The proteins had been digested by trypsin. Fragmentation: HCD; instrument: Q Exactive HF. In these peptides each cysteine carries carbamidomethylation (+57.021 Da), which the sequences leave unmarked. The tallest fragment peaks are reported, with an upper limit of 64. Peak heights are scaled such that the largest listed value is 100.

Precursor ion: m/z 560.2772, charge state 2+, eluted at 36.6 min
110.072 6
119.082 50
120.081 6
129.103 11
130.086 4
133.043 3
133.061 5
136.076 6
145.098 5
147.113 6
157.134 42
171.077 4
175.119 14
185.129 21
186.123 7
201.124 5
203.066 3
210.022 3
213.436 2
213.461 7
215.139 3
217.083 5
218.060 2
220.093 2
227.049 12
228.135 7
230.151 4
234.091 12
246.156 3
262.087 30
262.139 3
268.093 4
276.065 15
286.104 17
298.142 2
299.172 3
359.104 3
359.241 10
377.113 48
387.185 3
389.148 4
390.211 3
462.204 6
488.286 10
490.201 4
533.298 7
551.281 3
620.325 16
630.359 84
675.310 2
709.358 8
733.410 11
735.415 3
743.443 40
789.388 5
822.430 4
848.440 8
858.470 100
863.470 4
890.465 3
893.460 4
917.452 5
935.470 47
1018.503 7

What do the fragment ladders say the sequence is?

With m/z 560.2772 and charge 2+, the precursor has a neutral mass of 1118.540 Da.

y series, C-terminal residue first, counted from water plus a proton (19.018):
y1 175.119: +156.101 = R
y2 246.156: +71.037 = A
y3 359.241: +113.085 = L/I
y4 488.286: +129.045 = E
y6 630.359: +142.073 = perhaps A + A
y7 743.443: +113.084 = L/I
y8 858.470: +115.027 = D
y9 1018.503: +160.033 = C(+57.02)
From the last y ion to the whole peptide (MH+): 101.04 = T

b ladder, starting at 1.007 for a proton, read from the N-terminus:
b2 262.087: +261.080 = a gap that could be C(+57.02) + T, or M(+15.99) + N
b3 377.113: +115.026 = D
b4 490.201: +113.088 = L/I

Result: TCDL(142.073 Da)ELAR, incomplete where a mass is shown. Read L as L or I.

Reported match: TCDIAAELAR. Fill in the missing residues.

142.073 Da is AA, whose residues add up to 142.074.
Calculated mass 1118.539 Da; observed 1118.540 Da.

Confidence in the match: 0.99
Peaks accounted for: y8 at 858.470; y6 at 630.359; b3 at 377.113; internal-IA-CO at 157.134; y7 at 743.443; b2 at 262.087; internal-IA at 185.129; internal-CD at 276.065; y1 at 175.119; a2 at 234.091; y3 at 359.241; y4 at 488.286; y9 at 1018.503; a4 at 462.204; internal-CDI at 389.148; b4 at 490.201; y2 at 246.156; immonium C(cam) at 133.043; b3-H2O at 359.104